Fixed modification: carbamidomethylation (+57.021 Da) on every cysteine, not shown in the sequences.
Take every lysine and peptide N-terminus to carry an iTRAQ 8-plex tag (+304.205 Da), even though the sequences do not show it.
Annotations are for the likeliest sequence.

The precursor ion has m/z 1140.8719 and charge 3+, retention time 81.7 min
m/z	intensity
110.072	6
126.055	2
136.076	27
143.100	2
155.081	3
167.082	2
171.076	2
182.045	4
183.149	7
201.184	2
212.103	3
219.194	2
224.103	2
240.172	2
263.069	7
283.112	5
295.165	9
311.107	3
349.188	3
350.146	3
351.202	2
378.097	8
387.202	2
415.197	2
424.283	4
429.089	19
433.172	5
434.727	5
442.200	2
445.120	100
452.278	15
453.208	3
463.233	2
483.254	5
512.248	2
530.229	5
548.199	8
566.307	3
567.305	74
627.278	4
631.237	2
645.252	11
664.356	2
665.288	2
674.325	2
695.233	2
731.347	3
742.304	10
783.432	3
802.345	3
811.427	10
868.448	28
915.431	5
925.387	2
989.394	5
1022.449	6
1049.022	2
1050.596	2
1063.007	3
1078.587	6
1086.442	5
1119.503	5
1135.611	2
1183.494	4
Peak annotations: imm(H) 110.072, imm(Y) 136.076, int(GP) 155.081, int(PN) 212.103, int(DM(+15.99)) 263.069, int(M(+15.99)Y-28) 283.112, y2 295.165, int(M(+15.99)Y) 311.107, int(PPPG) 349.188, int(PDH) 350.146, int(DDM(+15.99)) 378.097, int(PPGY) 415.197, a1 424.283, int(PGYD) 433.172, y3 442.200, b1 452.278, int(PSGPN) 453.208, int(PDHL) 463.233, int(PPPGY) 512.248, int(PPGYD) 530.229, int(PGYDD) 548.199, b2 567.305, int(PPPGYD) 627.278, int(PPGYDD) 645.252, b3 664.356, int(PNPDHL) 674.325, int(PGYDDM(+15.99)) 695.233, a4 783.432, b4 811.427, b5 868.448, y8-64 925.387, y8 989.394, y9-64 1022.449, a7 1050.596, b18^2 1063.007, b7 1078.587, y9 1086.442, y10-64 1119.503, b8 1135.611, y10 1183.494
Candidate: FDPFGPIGTSPSGPNPDHLPPPGYDDM(+15.99)YL
Confidence in the match: good
Modified residues: oxidation on M27
Formula: C150[13C]7H222N35[15N]O48S
Theoretical neutral mass: 3419.5963 Da
Matched intensity: 61%
Bond coverage: 13 of 28

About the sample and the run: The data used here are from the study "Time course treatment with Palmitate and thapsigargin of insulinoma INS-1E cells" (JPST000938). The biological material was derived from Rattus rattus. Sample conditions: material: INS-1E insulinoma cells; strain: INS-1E. Peptides were produced with trypsin as the protease. The fragmentation method was HCD, and the measurements were made on LTQ Orbitrap Velos.